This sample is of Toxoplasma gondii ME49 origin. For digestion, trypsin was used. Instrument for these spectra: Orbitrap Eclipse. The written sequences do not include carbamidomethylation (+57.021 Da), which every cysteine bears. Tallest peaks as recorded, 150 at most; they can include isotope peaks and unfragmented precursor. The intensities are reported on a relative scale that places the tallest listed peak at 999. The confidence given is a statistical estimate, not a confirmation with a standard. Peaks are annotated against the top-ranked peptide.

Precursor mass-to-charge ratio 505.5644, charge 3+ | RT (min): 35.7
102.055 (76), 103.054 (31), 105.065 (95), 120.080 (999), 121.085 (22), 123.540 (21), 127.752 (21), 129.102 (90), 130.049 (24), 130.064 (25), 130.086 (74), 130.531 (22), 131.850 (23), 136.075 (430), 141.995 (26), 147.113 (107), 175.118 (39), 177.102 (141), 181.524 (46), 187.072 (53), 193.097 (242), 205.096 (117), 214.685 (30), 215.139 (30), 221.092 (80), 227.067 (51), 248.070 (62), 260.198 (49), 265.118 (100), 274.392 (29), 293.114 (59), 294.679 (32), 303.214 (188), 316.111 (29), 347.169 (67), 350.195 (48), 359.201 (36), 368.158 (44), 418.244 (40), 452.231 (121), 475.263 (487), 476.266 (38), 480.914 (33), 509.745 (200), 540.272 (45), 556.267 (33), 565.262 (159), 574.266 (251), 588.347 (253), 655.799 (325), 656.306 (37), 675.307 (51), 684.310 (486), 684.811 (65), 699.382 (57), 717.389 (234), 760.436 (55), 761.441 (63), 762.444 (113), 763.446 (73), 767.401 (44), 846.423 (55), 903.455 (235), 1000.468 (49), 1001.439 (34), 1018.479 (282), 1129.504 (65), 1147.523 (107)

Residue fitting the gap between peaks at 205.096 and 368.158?
The residue matching the gap of 163.062 is tyrosine (Y), residue mass 163.063.

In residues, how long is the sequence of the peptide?
Number of residues: 13.

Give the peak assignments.
147.113 y1+ | 303.214 y2+ | 418.244 y3+ | 475.263 y4+ | 588.347 y5+ | 294.679 y5++ | 717.389 y6+ | 359.201 y6++ | 846.423 y7+ | 903.455 y8+ | 452.231 y8++ | 1018.479 y9+ | 509.745 y9++ | 1147.523 y10+ | 574.266 y10++ | 655.799 y11++ | 684.310 y12++ | 205.096 b2+ | 368.158 b3+ | 129.102 y1-H2O+ | 130.086 y1-NH3+ | 699.382 y6-H2O+ | 350.195 y6-H2O++ | 1000.468 y9-H2O+ | 1129.504 y10-H2O+ | 565.262 y10-H2O++ | 675.307 y12-H2O++ | 177.102 a2+ | 187.072 int(GE) | 193.097 int(GY-CO) | 221.092 int(GY) | 265.118 int(YE-CO) | 293.114 int(YE) | 102.055 imm E | 120.080 imm F | 136.075 imm Y | 121.085 imm F isotope | 476.266 y4+ isotope | 656.306 y11++ isotope | 684.811 y12++ isotope

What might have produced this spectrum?
FGYEDGEEIGDRK
Chance of being right: 99%

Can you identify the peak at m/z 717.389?
m/z 717.389 is labelled y6+, which refers to the last 6 residues (EIGDRK), charge 1+.

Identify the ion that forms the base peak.
At m/z 120.080: imm F, corresponding to the immonium ion of phenylalanine.